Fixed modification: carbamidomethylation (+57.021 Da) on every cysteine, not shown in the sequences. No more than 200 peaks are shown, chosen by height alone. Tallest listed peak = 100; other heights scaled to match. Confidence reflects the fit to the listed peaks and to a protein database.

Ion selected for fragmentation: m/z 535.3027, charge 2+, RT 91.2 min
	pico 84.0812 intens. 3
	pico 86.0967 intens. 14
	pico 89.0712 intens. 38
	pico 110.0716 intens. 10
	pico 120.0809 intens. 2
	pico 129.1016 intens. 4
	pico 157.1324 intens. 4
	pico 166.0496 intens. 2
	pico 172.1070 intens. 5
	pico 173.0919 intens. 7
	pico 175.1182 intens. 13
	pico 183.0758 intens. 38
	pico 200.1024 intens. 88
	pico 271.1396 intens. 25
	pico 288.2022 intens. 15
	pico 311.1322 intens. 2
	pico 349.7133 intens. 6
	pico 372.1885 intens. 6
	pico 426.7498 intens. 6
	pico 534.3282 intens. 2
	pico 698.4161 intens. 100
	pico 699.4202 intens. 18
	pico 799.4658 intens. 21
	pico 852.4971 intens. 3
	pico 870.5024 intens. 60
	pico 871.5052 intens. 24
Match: AQATPALEIR
Conf.: 0.99
Modified residues: none
Intensity explained: 87%
Backbone bonds with an ion: 5 of 9
Organism: Pseudomonas putida
Neutral mass: 1068.591 Da
Labelled peaks: 86.0967 [Imm-L/I]; 172.1070 [a2]; 173.0919 [int AT]; 175.1182 [y1]; 183.0758 [b2-NH3]; 200.1024 [b2]; 271.1396 [b3]; 288.2022 [y2]; 349.7133 [y6++]; 372.1885 [b4]; 426.7498 [y8-H2O++]; 698.4161 [y6]; 699.4202 [y6 M+1]; 799.4658 [y7]; 852.4971 [y8-H2O]; 870.5024 [y8]; 871.5052 [y8 M+1]

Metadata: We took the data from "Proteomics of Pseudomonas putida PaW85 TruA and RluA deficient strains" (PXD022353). The sample is from Pseudomonas putida KT2440. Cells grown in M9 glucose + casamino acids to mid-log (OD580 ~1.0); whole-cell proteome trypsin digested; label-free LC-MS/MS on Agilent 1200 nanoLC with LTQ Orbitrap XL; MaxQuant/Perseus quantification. The sample: strain: PaW85 (KT2440 isogenic); material: whole cells; genotype: rluA deletion; medium: M9 glucose + casamino acids; time: mid-log phase. The sample was digested using trypsin. Mass spectrometer: LTQ Orbitrap XL.